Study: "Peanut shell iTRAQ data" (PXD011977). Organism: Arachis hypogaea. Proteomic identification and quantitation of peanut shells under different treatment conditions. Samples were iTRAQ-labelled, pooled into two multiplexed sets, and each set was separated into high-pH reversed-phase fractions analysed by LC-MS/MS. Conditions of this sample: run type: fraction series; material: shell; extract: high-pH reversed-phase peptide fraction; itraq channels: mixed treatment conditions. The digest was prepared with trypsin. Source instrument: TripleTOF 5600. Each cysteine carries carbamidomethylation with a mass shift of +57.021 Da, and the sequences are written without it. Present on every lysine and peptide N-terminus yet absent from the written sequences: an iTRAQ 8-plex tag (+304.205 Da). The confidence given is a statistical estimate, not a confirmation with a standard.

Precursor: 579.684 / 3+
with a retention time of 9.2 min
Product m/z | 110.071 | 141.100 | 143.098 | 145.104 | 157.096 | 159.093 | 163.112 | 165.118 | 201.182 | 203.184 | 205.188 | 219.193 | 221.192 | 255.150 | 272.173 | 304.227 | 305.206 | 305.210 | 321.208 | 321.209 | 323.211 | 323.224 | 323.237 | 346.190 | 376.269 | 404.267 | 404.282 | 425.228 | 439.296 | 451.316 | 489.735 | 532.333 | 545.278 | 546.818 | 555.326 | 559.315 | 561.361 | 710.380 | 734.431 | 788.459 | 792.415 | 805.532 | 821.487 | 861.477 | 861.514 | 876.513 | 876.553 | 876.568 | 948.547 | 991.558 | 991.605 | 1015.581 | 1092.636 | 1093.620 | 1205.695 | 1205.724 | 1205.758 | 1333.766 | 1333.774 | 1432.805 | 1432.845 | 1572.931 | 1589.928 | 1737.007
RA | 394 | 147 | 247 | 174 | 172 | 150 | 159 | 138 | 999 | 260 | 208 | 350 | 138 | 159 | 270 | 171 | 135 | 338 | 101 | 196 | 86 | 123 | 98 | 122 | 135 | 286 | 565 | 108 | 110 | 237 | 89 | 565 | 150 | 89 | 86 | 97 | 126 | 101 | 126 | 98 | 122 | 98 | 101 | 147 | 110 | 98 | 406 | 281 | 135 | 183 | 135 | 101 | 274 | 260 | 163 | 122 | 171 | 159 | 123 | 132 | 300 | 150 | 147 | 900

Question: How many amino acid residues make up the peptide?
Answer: A total of 10 residues.

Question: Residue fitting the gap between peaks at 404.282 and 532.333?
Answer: Delta = 128.051; match: glutamine (Q) (residue mass 128.059).

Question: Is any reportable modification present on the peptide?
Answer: None to report.

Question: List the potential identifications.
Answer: VQITDATKPR (confidence 0.99)

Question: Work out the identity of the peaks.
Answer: y2-NH3 at 255.150; y2 at 272.173; b1 at 404.282; b2 at 532.333; y7^2+ at 546.818; y4 at 805.532; b5 at 861.514; y5 at 876.553; b7-H2O at 1015.581; y7 at 1092.636; y8 at 1205.724; y9 at 1333.774

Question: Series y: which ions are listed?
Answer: y2, y4, y5, y7, y8 and y9.

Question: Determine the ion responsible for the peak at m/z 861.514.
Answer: The ion b5 gives the peak at m/z 861.514; it corresponds to the first 5 residues (VQITD), charge 1+.